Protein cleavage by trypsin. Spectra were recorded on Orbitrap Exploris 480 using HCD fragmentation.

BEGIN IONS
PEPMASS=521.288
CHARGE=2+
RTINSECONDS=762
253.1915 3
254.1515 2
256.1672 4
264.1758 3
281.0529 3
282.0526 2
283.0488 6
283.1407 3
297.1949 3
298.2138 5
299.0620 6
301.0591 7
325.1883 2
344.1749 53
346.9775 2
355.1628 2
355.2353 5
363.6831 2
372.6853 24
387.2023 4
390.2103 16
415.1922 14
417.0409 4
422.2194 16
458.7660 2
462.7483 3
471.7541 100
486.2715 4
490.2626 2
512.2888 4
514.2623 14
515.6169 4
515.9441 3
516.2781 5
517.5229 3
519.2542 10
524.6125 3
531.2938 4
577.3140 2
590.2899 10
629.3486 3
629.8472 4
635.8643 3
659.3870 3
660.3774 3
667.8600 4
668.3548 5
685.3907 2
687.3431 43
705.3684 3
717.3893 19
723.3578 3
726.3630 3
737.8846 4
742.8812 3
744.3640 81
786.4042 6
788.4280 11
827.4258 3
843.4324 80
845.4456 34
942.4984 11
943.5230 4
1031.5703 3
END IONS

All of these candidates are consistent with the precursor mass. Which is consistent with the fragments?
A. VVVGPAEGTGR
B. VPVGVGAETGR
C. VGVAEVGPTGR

Chosen: A (VVVGPAEGTGR). The number of matched b and y ions is 13 for A, 4 for B and 4 for C.

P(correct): 0.99
What each peak is: 254.1515 [int. VGP] | 256.1672 [int. VVG] | 298.2138 [b3] | 325.1883 [int. VGPA] | 344.1749 [y7^2+] | 355.1628 [int. GPAE] | 355.2353 [b4] | 363.6831 [y8-18^2+] | 372.6853 [y8^2+] | 390.2103 [y4] | 422.2194 [y9^2+] | 462.7483 [y10-18^2+] | 471.7541 [y10^2+] | 519.2542 [y5] | 590.2899 [y6] | 687.3431 [y7] | 744.3640 [y8] | 843.4324 [y9] | 942.4984 [y10]